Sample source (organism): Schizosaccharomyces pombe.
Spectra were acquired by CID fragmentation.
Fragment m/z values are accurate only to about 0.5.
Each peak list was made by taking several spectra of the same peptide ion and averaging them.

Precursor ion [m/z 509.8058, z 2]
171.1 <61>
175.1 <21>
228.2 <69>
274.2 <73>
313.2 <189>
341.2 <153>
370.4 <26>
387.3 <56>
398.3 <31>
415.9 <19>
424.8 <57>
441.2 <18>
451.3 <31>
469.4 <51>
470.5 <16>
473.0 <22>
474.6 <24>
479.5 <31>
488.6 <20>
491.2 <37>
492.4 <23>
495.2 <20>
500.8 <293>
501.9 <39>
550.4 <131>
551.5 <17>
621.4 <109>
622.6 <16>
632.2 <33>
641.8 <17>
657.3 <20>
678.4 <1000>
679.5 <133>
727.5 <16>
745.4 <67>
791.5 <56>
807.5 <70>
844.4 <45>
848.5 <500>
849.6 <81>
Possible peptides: {"AVGIGAYLVR": "99%"}
Mods: none | Theoretical neutral mass: 1017.5971 Da | Bonds covered: 8 of 9 | From protein: Acetyl-CoA carboxylase (cut6, P78820) | Residues: 1773-1782 | Protein's organism: Schizosaccharomyces pombe
Labelled peaks: b2 = 171.1 | y1 = 175.1 | b3 = 228.2 | y2 = 274.2 | a4 = 313.2 | b4 = 341.2 | y3 = 387.3 | b5 = 398.3 | y8++ = 424.8 | b6-H2O = 451.3 | b6 = 469.4 | b6 isotope = 470.5 | precursor-H2O++ = 500.8 | y4 = 550.4 | y4 isotope = 551.5 | y5 = 621.4 | y5 isotope = 622.6 | y6 = 678.4 | y6 isotope = 679.5 | b8 = 745.4 | y7 = 791.5 | b9 = 844.4 | y8 = 848.5 | y8 isotope = 849.6